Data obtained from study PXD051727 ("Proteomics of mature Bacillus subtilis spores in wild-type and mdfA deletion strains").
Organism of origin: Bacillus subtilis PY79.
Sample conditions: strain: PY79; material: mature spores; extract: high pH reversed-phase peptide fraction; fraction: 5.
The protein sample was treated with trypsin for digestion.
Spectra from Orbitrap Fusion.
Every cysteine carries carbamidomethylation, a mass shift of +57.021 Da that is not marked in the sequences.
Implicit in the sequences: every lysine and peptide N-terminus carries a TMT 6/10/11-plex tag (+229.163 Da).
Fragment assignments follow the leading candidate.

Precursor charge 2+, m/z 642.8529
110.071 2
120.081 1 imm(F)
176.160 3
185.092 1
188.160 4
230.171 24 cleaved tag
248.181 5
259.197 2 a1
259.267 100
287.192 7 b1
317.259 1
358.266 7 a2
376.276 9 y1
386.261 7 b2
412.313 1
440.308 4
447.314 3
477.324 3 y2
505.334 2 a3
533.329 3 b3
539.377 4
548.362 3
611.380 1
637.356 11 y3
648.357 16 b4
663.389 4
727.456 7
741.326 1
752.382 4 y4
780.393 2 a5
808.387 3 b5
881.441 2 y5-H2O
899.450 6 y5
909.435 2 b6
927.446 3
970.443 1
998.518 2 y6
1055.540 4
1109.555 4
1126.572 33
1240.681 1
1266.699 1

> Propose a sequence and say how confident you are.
{"GVFN[+0.9840]CTK": "99%"}

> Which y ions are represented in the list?
y1, y2, y3, y4, y5 and y6.

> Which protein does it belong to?
3-oxoacyl-[acyl-carrier-protein] reductase FabG (fabG, P51831), residues 116 to 122.

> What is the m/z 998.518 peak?
The ion observed at m/z 998.518 is y6. It represents the last 6 residues (VFNCTK), charge 1+.

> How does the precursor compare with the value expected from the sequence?
The calculated value is m/z 642.8548, and the resulting error is -2.9 ppm.